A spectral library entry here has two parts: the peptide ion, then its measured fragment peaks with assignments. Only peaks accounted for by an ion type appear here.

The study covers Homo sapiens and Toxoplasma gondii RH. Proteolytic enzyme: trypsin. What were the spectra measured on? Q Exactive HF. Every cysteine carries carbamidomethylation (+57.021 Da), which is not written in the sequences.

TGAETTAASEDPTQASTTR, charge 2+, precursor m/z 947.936
1. (175.120 1) [y1]
2. (230.115 1) [b3]
3. (359.155 2) [b4]
4. (442.187 3) [b5-H2O]
5. (460.209 2) [b5]
6. (535.285 4) [y5]
7. (543.244 4) [b6-H2O]
8. (861.444 100) [y8]
9. (976.473 20) [y9]
10. (1105.506 18) [y10]
11. (1192.541 82) [y11]
12. (1263.576 70) [y12]
13. (1334.618 30) [y13]
14. (1435.646 15) [y14]
How sure: 99%